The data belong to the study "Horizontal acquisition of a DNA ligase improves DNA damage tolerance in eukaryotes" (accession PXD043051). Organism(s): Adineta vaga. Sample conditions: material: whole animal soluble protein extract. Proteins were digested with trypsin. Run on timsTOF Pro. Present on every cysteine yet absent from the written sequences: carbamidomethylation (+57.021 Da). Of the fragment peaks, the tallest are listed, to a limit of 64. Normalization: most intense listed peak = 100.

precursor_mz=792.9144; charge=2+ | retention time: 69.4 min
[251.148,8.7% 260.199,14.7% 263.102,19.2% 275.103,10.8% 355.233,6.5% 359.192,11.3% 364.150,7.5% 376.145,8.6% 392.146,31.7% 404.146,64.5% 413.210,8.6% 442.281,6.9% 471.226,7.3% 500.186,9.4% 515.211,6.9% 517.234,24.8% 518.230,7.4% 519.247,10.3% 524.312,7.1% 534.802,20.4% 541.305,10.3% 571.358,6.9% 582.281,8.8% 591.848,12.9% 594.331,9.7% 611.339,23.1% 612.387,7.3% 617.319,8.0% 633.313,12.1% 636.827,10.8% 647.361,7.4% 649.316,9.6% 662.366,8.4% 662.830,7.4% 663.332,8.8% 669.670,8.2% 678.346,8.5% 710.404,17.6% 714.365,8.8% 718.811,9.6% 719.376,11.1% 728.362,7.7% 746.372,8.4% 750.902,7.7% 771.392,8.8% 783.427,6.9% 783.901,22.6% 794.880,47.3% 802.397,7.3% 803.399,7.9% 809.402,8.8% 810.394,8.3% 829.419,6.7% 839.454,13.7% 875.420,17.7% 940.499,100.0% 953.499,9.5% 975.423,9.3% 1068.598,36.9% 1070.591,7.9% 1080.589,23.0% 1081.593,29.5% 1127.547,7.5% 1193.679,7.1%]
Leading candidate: FNEIKNEVSTYIK
Reliability: 99%
Elemental formula: C72H113N17O23
Theoretical neutral mass: 1583.8195 Da
Backbone bonds with an ion: 9 of 12
Measured neutral mass: 1583.814 Da
What each peak is:
[251.148,8.7%[unassigned] 260.199,14.7%[y2] 263.102,19.2%[unassigned] 275.103,10.8%[unassigned] 355.233,6.5%[unassigned] 359.192,11.3%[unassigned] 364.150,7.5%[unassigned] 376.145,8.6%[unassigned] 392.146,31.7%[unassigned] 404.146,64.5%[unassigned] 413.210,8.6%[unassigned] 442.281,6.9%[unassigned] 471.226,7.3%[unassigned] 500.186,9.4%[unassigned] 515.211,6.9%[unassigned] 517.234,24.8%[unassigned] 518.230,7.4%[unassigned] 519.247,10.3%[unassigned] 524.312,7.1%[y4] 534.802,20.4%[unassigned] 541.305,10.3%[y9++] 571.358,6.9%[unassigned] 582.281,8.8%[unassigned] 591.848,12.9%[unassigned] 594.331,9.7%[unassigned] 611.339,23.1%[y5] 612.387,7.3%[unassigned] 617.319,8.0%[unassigned] 633.313,12.1%[unassigned] 636.827,10.8%[unassigned] 647.361,7.4%[unassigned] 649.316,9.6%[unassigned] 662.366,8.4%[y11++] 662.830,7.4%[unassigned] 663.332,8.8%[b11++] 669.670,8.2%[unassigned] 678.346,8.5%[unassigned] 710.404,17.6%[y6] 714.365,8.8%[unassigned] 718.811,9.6%[unassigned] 719.376,11.1%[y12++] 728.362,7.7%[b6-H2O] 746.372,8.4%[b6] 750.902,7.7%[unassigned] 771.392,8.8%[unassigned] 783.427,6.9%[unassigned] 783.901,22.6%[parent-H2O++] 794.880,47.3%[unassigned] 802.397,7.3%[unassigned] 803.399,7.9%[unassigned] 809.402,8.8%[unassigned] 810.394,8.3%[unassigned] 829.419,6.7%[unassigned] 839.454,13.7%[y7] 875.420,17.7%[b7] 940.499,100.0%[unassigned] 953.499,9.5%[y8] 975.423,9.3%[unassigned] 1068.598,36.9%[unassigned] 1070.591,7.9%[unassigned] 1080.589,23.0%[unassigned] 1081.593,29.5%[y9] 1127.547,7.5%[unassigned] 1193.679,7.1%[unassigned]]